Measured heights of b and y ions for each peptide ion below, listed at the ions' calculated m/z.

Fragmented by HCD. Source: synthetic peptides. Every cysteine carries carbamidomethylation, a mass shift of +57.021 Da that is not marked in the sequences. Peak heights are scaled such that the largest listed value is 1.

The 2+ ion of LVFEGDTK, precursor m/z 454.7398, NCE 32
147.113:0.32 = y1 / 213.160:0.29 = b2 / 248.160:0.42 = y2 / 420.209:0.27 = y4 / 549.251:0.21 = y5 / 696.320:1.00 = y6 /
795.388:0.20 = y7

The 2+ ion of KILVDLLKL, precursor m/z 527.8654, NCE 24
242.186:0.22 = b2 / 260.197:0.32 = y2 / 355.270:0.09 = b3 / 373.281:0.03 = y3 / 454.339:0.12 = b4 / 462.318:0.15 = b8++ /
486.365:0.16 = y4 / 569.366:0.19 = b5 / 601.392:0.15 = y5 / 682.450:0.17 = b6 / 700.460:0.19 = y6 / 795.534:1.00 = b7 /
813.544:0.83 = y7 / 923.629:0.08 = b8 / 926.628:0.57 = y8

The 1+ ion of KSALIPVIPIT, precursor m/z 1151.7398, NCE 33
216.134:0.04 = b2 / 233.150:0.01 = y2 / 287.171:0.06 = b3 / 330.202:0.70 = y3 / 400.255:0.26 = b4 / 443.286:0.11 = y4 /
513.340:1.00 = b5 / 610.392:0.10 = b6 / 639.408:0.29 = y6 / 709.461:0.60 = b7 / 752.492:0.03 = y7 / 822.545:0.86 = b8 /
919.598:0.03 = b9 / 1032.682:0.04 = b10

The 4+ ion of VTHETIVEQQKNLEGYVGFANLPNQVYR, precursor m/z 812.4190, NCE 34
175.119:0.08 = y1 / 201.123:0.01 = b2 / 338.182:0.14 = y2 / 388.706:0.16 = y6++ / 390.716:0.01 = b7++ / 437.251:0.04 = y3 /
445.248:0.02 = y7++ / 455.237:0.01 = b8++ / 467.225:0.08 = b4 / 519.267:0.01 = b9++ / 565.309:0.04 = y4 / 568.273:0.08 = b5 /
569.628:0.01 = b15+++ / 583.296:0.01 = b10++ / 647.344:0.01 = b11++ / 679.352:0.08 = y5 / 681.357:0.13 = b6 / 704.365:0.03 = b12++ /
737.383:0.01 = y19+++ / 760.907:0.04 = b13++ / 776.405:1.00 = y6 / 780.425:0.11 = b7 / 824.424:0.01 = b22+++ / 825.428:0.04 = b14++ /
853.939:0.10 = b15++ / 889.489:0.08 = y7 / 909.468:0.08 = b8 / 927.484:0.04 = y24+++ / 935.471:0.08 = b16++ / 970.498:0.01 = y25+++ /
985.005:0.02 = b17++ / 1003.532:0.16 = y8 / 1013.516:0.04 = b18++ / 1037.526:0.04 = b9 / 1041.542:0.01 = y18++ / 1074.569:0.06 = y9 /
1122.568:0.01 = b20++ / 1165.585:0.04 = b10 / 1179.590:0.01 = b21++ / 1221.637:0.01 = y10 / 1278.659:0.04 = y11 / 1407.723:0.01 = b12 /
1649.849:0.01 = b14

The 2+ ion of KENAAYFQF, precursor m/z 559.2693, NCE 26
166.086:0.59 = y1 / 294.145:0.18 = y2 / 339.166:0.05 = b6++ / 372.188:0.03 = b3 / 412.701:0.11 = b7++ / 441.213:0.09 = y3 /
443.225:0.06 = b4 / 476.730:0.03 = b8++ / 514.262:0.29 = b5 / 604.277:0.03 = y4 / 677.325:1.00 = b6 / 824.394:0.67 = b7 /
952.452:0.42 = b8

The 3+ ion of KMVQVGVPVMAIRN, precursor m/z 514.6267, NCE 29
133.061:0.42 = y1 / 293.673:0.04 = b5++ / 302.665:0.07 = y5++ / 322.183:0.12 = b6++ / 371.718:0.07 = b7++ / 400.726:0.94 = y7++ /
402.246:0.13 = y3 / 420.244:0.07 = b8++ / 473.283:0.32 = y4 / 487.270:0.13 = b4 / 586.338:0.10 = b5 / 604.324:1.00 = y5 /
643.360:0.41 = b6 / 703.392:0.21 = y6 / 705.410:0.04 = b13++ / 707.389:0.09 = y13++ / 742.428:0.80 = b7 / 800.445:0.65 = y7 /
938.549:0.14 = b9

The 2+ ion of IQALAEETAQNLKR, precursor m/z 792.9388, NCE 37
175.119:0.33 = y1 / 242.150:0.98 = b2 / 303.214:0.09 = y2 / 313.187:1.00 = b3 / 416.298:0.07 = y3 / 530.341:0.09 = y4 /
544.788:0.02 = y9++ / 580.307:0.03 = y10++ / 636.849:0.02 = y11++ / 658.399:0.11 = y5 / 672.367:0.04 = y12++ / 729.437:0.18 = y6 /
830.484:0.35 = y7 / 959.527:0.44 = y8 / 1088.569:0.59 = y9 / 1159.607:0.89 = y10 / 1169.580:0.02 = b11 / 1272.691:0.36 = y11 /
1343.728:0.63 = y12

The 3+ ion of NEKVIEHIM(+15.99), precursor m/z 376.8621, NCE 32
166.053:1.00 = y1 / 279.137:0.54 = y2 / 416.196:0.15 = y3 / 471.256:0.06 = b4 / 545.239:0.29 = y4 / 658.323:0.18 = y5 /
757.391:0.06 = y6

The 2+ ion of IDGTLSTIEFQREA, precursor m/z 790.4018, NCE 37
229.118:0.31 = b2 / 286.140:0.22 = b3 / 375.199:0.12 = y3 / 387.187:0.16 = b4 / 503.257:0.14 = y4 / 650.326:0.48 = y5 /
779.368:0.49 = y6 / 892.452:0.37 = y7 / 993.500:0.50 = y8 / 1080.532:1.00 = y9 / 1193.616:0.32 = y10 / 1294.664:0.04 = y11 /
1351.685:0.17 = y12 / 1466.712:0.10 = y13

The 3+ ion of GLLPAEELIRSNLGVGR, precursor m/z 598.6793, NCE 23
171.113:0.05 = b2 / 284.197:0.09 = b3 / 388.230:0.01 = y4 / 429.749:0.01 = y8++ / 486.291:0.01 = y9++ / 501.314:0.01 = y5 /
542.833:0.01 = y10++ / 581.329:0.01 = b6 / 607.354:0.01 = y11++ / 671.875:0.02 = y12++ / 702.389:0.01 = y7 / 703.904:0.01 = b13++ /
707.394:0.04 = y13++ / 755.920:1.00 = y14++ / 812.462:0.07 = y15++ / 823.456:0.01 = b8